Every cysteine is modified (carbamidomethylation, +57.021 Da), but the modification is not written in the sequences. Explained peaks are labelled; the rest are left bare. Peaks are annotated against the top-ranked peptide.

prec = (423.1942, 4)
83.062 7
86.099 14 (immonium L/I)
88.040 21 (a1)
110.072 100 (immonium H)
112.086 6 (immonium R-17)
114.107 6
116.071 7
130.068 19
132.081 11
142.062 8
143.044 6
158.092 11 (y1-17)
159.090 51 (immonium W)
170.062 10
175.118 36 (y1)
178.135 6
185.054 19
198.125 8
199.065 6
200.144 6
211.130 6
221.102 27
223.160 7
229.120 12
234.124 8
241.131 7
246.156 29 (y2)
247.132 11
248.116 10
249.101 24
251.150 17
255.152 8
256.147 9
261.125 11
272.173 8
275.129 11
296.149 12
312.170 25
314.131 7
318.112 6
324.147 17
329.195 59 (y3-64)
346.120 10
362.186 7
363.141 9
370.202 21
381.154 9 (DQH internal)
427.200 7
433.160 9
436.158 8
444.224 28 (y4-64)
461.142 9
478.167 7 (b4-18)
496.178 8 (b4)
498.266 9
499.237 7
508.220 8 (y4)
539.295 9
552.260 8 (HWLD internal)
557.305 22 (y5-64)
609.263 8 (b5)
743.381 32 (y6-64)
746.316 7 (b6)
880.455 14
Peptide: DDQHLHHWLDM[+15.9949]AR
How sure: 0.99
Elemental formula: C72H104N24O22S | Mass error: -0.0 ppm | Matched intensity: 49% | Cleavages seen: 6 of 12 | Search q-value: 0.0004 | Precursor neutral mass: 1688.748 Da

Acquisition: Enzyme: trypsin.